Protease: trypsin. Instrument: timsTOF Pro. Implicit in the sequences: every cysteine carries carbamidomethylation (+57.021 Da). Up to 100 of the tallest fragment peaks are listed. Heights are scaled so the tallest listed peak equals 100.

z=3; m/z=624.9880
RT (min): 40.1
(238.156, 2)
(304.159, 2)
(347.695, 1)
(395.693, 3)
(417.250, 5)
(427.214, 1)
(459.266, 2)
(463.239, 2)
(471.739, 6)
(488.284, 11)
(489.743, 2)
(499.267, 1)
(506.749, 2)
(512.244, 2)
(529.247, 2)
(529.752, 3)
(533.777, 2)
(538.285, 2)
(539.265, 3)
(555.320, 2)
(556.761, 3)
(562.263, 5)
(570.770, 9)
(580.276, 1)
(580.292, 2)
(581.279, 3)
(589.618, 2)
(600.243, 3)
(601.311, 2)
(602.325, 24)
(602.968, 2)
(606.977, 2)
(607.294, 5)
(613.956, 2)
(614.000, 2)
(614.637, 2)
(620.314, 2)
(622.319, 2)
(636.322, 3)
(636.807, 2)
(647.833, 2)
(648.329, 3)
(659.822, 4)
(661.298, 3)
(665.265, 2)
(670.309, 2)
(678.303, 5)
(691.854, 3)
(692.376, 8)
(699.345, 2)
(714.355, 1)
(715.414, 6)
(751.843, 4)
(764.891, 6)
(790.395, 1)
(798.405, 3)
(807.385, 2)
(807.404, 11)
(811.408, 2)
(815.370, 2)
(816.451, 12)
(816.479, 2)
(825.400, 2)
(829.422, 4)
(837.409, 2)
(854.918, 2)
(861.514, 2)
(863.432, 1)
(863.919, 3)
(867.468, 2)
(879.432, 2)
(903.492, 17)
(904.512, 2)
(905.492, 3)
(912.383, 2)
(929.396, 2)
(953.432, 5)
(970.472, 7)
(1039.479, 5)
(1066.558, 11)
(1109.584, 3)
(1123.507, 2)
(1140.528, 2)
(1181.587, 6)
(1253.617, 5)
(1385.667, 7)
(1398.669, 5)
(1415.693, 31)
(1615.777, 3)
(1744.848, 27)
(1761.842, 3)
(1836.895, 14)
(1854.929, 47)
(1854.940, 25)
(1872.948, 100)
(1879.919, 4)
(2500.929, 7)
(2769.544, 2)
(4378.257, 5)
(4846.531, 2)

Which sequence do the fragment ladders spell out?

For the precursor at m/z 624.9880 in charge state 3+, the neutral mass is 1871.942 Da.

y ions in order from the C-terminus, measured from water plus a proton (19.018):
y2 304.159: +285.141 = a gap consistent with E + R, or V + W
y3 417.250: +113.091 = L/I
y4 488.284: +71.034 = A
y5 602.325: +114.041 = N
y6 715.414: +113.089 = L/I
y7 816.451: +101.037 = T
y8 903.492: +87.041 = S
y9 1066.558: +163.066 = Y
y10 1181.587: +115.029 = D
y12 1415.693: +234.106 = a gap consistent with A + Y, or F + S, or H + P
y(n) 1744.848: +329.155 = a gap (residues unknown)
From the end of the y ladder to the whole peptide (MH+): 128.10 = K

b ladder, starting at 1.007 for a proton, read from the N-terminus:
b(n) 555.320: +554.313 = a gap (residues unknown)
b(n) 692.376: +137.056 = H
b(n) 807.404: +115.028 = D
b(n) 970.472: +163.068 = Y
b(n) 1385.667: +415.195 = a gap (residues unknown)

b 555.320 plus y 1415.693 differs from the neutral mass plus two protons by 97.06 = P

Partial sequence: K<gap 329.155>PHDYSTLNAL<gap 285.141>. L stands for leucine or isoleucine, which have the same mass.

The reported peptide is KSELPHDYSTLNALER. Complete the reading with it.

329.155 Da is SEL, whose residues add up to 329.159.
285.141 Da is ER, whose residues add up to 285.144.
Its calculated mass is 1871.938 Da, and the precursor gives 1871.942.

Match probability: 99%
Annotated peaks:
precursor 1872.95
y12 1415.69
y15 1744.85
y5 602.33
y8 903.49
y7 816.45
y4 488.28
b7 807.40
y9 1066.56
b10-H2O 2+ 570.77
b6 692.38
b8 970.47
b12 1385.67
y13 2+ 764.89
y10 1181.59
y6 715.41
y3 417.25
b8-NH3 953.43
b11-H2O 1253.62
b9-H2O 1039.48
y12-NH3 1398.67
y14 2+ 829.42
y11 2+ 659.82
y15-H2O 2+ 863.92
b11 2+ 636.32
internal PHDYS 600.24
b7-NH3 2+ 395.69
y12-H2O 2+ 699.35
y9 2+ 533.78
b9 2+ 529.25
b10-H2O 1140.53
b5 555.32
y2 304.16
b5-NH3 538.29